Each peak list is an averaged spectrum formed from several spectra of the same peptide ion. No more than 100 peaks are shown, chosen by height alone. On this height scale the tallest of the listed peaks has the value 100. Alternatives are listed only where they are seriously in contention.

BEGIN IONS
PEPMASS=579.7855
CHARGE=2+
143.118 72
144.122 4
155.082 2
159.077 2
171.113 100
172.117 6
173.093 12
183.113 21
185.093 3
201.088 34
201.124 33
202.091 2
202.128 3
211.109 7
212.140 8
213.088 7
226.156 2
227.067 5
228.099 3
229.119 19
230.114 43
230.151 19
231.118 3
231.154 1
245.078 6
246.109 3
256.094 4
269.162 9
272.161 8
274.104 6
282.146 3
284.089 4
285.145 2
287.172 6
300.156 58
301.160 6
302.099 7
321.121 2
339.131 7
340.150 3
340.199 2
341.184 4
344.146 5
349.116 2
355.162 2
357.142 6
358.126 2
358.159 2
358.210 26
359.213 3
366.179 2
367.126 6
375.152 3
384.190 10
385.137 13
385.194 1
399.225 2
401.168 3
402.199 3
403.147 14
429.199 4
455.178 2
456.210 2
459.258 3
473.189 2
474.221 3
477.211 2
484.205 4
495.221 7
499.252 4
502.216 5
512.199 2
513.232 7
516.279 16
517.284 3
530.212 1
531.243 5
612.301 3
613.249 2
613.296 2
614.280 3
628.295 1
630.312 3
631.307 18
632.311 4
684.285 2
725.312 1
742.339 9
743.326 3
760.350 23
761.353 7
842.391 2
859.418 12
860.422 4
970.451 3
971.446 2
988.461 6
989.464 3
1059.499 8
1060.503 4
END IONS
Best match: VAEVENGTKPD
Chance of being right: 99%
Modified residues: none | Elemental formula: C48H79N13O20 | Monoisotopic mass: 1157.5564 Da | Intensity explained: 65% | Cleavages seen: 5 of 10 | Taxon: Mus musculus
Matched peaks: 143.118 (a2), 144.122 (a2 M+1), 159.077 (int(GT)), 171.113 (b2), 172.117 (b2 M+1), 173.093 (int(AE-CO)), 201.088 (int(AE)), 201.124 (int(EV-CO)), 202.091 (int(AE) M+1), 202.128 (int(EV-CO) M+1), 211.109 (int(EV-H2O)), 212.140 (int(TK-H2O)), 213.088 (y2-H2O), 226.156 (int(KP)), 229.119 (int(EV)), 230.151 (int(TK)), 231.154 (int(TK) M+1), 269.162 (int(GTK-H2O)), 272.161 (a3), 282.146 (b3-H2O), 287.172 (int(GTK)), 300.156 (b3), 301.160 (b3 M+1), 340.150 (int(EVE-H2O)), 341.184 (y3-H2O), 358.159 (int(EVE)), 399.225 (b4), 429.199 (int(AEVE)), 499.252 (y5-H2O), 613.296 (y6-H2O), 614.280 (y6-NH3), 631.307 (y6), 632.311 (y6 M+1), 742.339 (y7-H2O), 743.326 (y7-NH3), 760.350 (y7), 761.353 (y7 M+1), 842.391 (y8-NH3), 859.418 (y8), 860.422 (y8 M+1), 970.451 (y9-H2O), 971.446 (y9-H2O M+1), 988.461 (y9), 989.464 (y9 M+1), 1059.499 (y10), 1060.503 (y10 M+1)

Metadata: Sampled organism(s): Mus musculus. Fragmentation was carried out by HCD.